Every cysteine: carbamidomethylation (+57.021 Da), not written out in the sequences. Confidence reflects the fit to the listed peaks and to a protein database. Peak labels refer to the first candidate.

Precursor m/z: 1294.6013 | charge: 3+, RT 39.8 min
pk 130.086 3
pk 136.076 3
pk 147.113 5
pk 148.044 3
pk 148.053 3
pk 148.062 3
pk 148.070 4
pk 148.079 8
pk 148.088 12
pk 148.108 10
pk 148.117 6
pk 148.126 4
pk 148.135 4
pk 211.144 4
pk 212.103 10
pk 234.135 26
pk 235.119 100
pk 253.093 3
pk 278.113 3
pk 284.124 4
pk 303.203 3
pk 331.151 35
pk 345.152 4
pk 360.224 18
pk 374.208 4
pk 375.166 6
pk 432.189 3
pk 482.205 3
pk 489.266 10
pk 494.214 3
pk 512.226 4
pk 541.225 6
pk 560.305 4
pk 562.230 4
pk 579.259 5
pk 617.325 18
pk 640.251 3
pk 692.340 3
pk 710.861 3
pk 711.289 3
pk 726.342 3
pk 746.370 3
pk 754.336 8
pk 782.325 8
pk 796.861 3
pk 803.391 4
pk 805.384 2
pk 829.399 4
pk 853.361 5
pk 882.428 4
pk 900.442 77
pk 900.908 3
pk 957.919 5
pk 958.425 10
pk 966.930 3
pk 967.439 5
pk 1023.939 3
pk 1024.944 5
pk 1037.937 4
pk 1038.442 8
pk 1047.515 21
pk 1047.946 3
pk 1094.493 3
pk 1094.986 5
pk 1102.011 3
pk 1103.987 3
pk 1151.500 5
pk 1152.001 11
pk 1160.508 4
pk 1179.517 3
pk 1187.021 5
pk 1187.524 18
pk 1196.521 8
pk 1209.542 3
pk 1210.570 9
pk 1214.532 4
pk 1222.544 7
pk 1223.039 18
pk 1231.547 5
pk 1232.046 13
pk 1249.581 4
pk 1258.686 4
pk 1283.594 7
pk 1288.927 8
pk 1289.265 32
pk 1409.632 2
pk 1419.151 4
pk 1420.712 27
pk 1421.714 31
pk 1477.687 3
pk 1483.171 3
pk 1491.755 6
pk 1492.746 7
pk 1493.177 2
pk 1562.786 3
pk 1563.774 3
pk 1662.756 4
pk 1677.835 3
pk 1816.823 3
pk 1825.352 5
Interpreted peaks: y1 at 147.11; y3 at 303.20; y4 at 360.22; y5 at 489.27; y6 at 560.31; y7 at 617.33; y8 at 746.37; y9 at 803.39; y10 at 900.44; y11 at 1047.52; y12 at 1210.57; y14 at 1420.71; y14(2+) at 710.86; y15 at 1491.76; y16 at 1562.79; b2 at 235.12; b4 at 512.23; b7 at 829.40; b10 at 1222.54; b17(2+) at 966.93; b20(2+) at 1160.51; b22(2+) at 1231.55; y1-NH3 at 130.09; y10-H2O at 882.43; b3-H2O at 331.15; b4-H2O at 494.21; b14-NH3(2+) at 796.86; b15-H2O at 1662.76; b16-NH3(2+) at 900.91; b17-H2O(2+) at 957.92; b17-NH3(2+) at 958.43; b18-H2O(2+) at 1037.94; b18-NH3(2+) at 1038.44; b19-H2O(2+) at 1094.49; b20-H2O(2+) at 1151.50; b20-NH3(2+) at 1152.00; b21-H2O(2+) at 1187.02; b21-NH3(2+) at 1187.52; b22-NH3(2+) at 1223.04; b25-NH3(2+) at 1409.63; b26-NH3(2+) at 1483.17; p-NH3(3+) at 1288.93; int PL at 211.14; int PN at 212.10; int HD at 253.09; int NY at 278.11; int PGE at 284.12; int PLY at 374.21; int PNY at 375.17; int PNYG at 432.19; int NYGF at 482.21; int PGEGAE at 541.23; int PNYGF at 579.26; int PNYGFI at 692.34; Y immonium at 136.08; b17(2+) M+1 at 967.44; b19-H2O(2+) M+1 at 1094.99; b22(2+) M+1 at 1232.05; p-NH3(3+) M+1 at 1289.27; y14 M+1 at 1421.71; y15 M+1 at 1492.75
Top hit: HPNYGFITYETSQAAHDCLNAAPLYFPGEGAEGGVK, probability 99%
PTMs: only the fixed ones
Molecular formula: C174H249N45O55S
Precursor mass error: +0.8 ppm
Bonds covered: 19 of 35
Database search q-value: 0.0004
Order taken from the database: H1-P2, N3-Y4, G5-I7, T8-E10, T11-D17, C18-N20, P23-L24, G34-V35

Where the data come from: Peptides were generated by digestion with trypsin. MS/MS acquired on Orbitrap Fusion.